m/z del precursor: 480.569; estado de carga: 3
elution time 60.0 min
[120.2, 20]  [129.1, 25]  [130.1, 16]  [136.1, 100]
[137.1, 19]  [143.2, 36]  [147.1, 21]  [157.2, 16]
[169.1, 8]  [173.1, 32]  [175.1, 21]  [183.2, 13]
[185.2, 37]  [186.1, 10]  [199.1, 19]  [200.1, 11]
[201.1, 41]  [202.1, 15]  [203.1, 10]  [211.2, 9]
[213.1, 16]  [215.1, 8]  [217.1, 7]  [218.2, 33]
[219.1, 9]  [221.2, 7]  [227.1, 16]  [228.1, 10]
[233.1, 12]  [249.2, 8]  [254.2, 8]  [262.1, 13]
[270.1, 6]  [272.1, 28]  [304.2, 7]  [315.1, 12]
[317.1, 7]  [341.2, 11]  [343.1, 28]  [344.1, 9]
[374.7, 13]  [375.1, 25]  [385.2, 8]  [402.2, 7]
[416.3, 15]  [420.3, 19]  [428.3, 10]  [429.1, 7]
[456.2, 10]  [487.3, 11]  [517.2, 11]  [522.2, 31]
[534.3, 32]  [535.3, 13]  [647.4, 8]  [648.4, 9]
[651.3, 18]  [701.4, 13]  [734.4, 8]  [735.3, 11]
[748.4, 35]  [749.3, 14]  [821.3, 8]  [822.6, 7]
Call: AAEAIYSSLNSDAK
Confidence in the match: very strong
Close rivals: none found
Modifications: none
Matched intensity: 42%
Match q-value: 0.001
Species: Prymnesium parvum
Order not shown by the fragments: S11-D12
What each peak is: imm(Y) at 136.1; y2-NH3 at 201.1; b2 at 143.2; y2 at 218.2; y5 at 534.3; b3 at 272.1; b4 at 343.1; y1-H2O at 129.1; y1 at 147.1; y4 at 420.3; y5+i at 535.3; y3-H2O or a4 at 315.1; y5-NH3 at 517.2; a5 at 428.3; b5 at 456.2; y6 at 647.4; y7 at 734.4; y8 at 821.3; b3-H2O at 254.2

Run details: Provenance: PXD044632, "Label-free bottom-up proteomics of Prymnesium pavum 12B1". The sample comes from Prymnesium parvum. The sample: strain: 12B1; material: lyophilized cell pellet; extract: tryptic peptides (urea/SDS lysate). Digestion of the proteins employed trypsin. Fragment spectra were generated by HCD and measured on Orbitrap Fusion. Fragment tolerance: 0.5 m/z.